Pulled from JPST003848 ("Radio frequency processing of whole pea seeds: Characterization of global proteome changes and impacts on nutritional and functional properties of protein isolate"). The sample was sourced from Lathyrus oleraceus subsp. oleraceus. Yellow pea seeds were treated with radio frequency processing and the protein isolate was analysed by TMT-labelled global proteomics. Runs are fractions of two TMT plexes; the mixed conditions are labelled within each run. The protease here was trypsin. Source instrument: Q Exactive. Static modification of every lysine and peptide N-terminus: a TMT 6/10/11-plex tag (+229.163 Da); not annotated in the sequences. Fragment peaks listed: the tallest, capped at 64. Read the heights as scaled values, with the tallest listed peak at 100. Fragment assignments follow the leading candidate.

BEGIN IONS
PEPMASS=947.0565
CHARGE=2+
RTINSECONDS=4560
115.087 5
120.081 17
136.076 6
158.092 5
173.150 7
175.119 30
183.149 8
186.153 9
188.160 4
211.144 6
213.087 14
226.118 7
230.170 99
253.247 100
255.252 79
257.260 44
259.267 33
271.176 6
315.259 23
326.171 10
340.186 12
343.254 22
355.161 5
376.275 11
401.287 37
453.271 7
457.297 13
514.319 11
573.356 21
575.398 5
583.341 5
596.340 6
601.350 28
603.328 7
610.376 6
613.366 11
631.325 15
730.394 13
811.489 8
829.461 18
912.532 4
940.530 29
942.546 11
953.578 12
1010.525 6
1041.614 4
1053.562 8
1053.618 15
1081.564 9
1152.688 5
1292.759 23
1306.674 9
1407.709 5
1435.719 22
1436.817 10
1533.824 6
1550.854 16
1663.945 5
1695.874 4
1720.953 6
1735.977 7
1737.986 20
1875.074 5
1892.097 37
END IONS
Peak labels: 175.12 [y1+]; 401.29 [y3+]; 613.37 [y5+]; 953.58 [y8+]; 1292.76 [y11+]; 1436.82 [y13+]; 1550.85 [y14+]; 343.25 [b1+]; 457.30 [b2+]; 514.32 [b3+]; 601.35 [b4+]; 811.49 [b6+]; 940.53 [b7+]; 1053.62 [b8+]; 1152.69 [b9+]; 158.09 [y1-NH3+]; 271.18 [y2-NH3+]; 596.34 [y5-NH3+]; 1533.82 [y14-NH3+]; 583.34 [b4-H2O+]; 315.26 [a1+]; 573.36 [a4+]; 912.53 [a7+]; 326.17 [int(PDI)]; 340.19 [int(PIE)]; 453.27 [int(PIEL)]; 230.17 [whole tag]
Peptide: INGSPIELVQPDILR [confident]
Modifications: only the fixed ones; Theoretical neutral mass: 1892.0934 Da; Share of listed intensity explained: 45%; Bond coverage: 11 of 14; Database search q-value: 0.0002; Protein: 40S ribosomal protein S16 (KIW84_070199, A0A9D4VFD8); Residues the ladder does not order: P5-I6, P11-D12